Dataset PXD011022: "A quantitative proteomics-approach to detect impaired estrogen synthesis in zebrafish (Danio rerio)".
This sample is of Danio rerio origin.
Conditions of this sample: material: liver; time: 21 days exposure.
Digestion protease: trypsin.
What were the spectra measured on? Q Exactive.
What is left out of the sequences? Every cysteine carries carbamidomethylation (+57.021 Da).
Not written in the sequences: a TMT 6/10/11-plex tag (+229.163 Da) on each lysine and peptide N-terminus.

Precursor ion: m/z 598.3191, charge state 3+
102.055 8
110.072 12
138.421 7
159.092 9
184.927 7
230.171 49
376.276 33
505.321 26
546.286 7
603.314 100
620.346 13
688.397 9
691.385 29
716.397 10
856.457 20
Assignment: MGANIASEVADEK
Confidence: secure, 99%
Close rivals: none
Modified residues: only the fixed ones | Chemical formula: C70[13C]8H131N17[15N]2O26S | Theoretical neutral mass: 1791.9442 Da | Precursor error: -4.9 ppm | Share of listed intensity explained: 85% | Bond coverage: 6 of 12 | Protein match: Glycerol-3-phosphate dehydrogenase [NAD(+)] (gpd1c, Q7T3H5) | Location: 148-160 | Protein's organism: Danio rerio | Precursor neutral mass: 1791.935 Da | Residues the ladder does not order: M1-N4, A6-V9
Fragment annotation:
603.314  b4
230.171  tag ion
376.276  y1
691.385  y4
505.321  y2
856.457  b7-18
620.346  y3
716.397  b5
102.055  Imm-E